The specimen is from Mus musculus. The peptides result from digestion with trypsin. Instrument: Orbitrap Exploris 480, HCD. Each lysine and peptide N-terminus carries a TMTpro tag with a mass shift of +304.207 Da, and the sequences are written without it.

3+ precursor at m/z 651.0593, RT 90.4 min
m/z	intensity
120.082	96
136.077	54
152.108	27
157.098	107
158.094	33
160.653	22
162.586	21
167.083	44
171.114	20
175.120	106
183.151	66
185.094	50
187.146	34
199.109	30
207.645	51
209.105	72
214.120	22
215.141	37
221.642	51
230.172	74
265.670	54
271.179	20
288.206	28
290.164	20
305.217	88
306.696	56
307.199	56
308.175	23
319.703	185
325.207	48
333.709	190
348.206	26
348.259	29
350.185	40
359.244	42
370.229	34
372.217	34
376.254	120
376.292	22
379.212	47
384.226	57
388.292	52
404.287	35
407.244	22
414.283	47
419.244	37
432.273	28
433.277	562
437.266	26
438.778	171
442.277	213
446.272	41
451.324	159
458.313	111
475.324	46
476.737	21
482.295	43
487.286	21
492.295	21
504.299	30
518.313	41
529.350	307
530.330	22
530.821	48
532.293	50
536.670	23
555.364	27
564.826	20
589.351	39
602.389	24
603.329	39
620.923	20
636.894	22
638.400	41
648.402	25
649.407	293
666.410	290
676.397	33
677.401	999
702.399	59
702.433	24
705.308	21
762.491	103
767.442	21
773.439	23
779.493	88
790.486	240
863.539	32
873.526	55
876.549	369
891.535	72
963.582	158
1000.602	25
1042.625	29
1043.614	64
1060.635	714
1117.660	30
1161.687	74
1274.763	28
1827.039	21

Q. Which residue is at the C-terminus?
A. Residue: arginine (R).

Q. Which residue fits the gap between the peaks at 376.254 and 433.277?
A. The interval measures 57.023 and matches glycine (G), residue mass 57.021.

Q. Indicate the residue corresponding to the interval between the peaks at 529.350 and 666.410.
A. The gap equals 137.060 and corresponds to histidine (H), which has a residue mass of 137.059.

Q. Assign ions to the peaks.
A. y1 +R 175.12; y2 +L 288.21; y3 +A 359.24; y4 +V 458.31; y5 +A 529.35; y6 +H 666.41; y6 2+ 333.71; y7 +L 779.49; y8 +P 876.55; y8 2+ 438.78; y9 +S 963.58; y9 2+ 482.30; y10 +P 1060.64; y10 2+ 530.82; y11 +T 1161.69; y12 +L 1274.76; b1 +A 376.25; b2 +G 433.28; b3 +P 530.33; b4 +F 677.40; b5 +L 790.49; b6 +T 891.54; y1-NH3 158.09; y2-NH3 271.18; y10-H2O 1042.63; y10-NH3 1043.61; b6-H2O 873.53; a1 348.26; a4 649.41; a5 762.49; a6 863.54; internal PS-CO 157.10; internal PS-H2O 167.08; internal AV 171.11; internal PS 185.09; internal LT-CO 187.15; internal TP 199.11; internal HA 209.11; internal LT 215.14; internal HAV 308.18; internal PLH 348.21; internal HAVA 379.21; internal PLHA 419.24; internal PLHAV 518.31; internal PSPLH 532.29; internal PLHAVA 589.35; internal PSPLHA 603.33; Imm-F 120.08; whole tag 305.22

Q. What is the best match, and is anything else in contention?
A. AGPFLTPSPLHAVALR
Match confidence: secure, 99%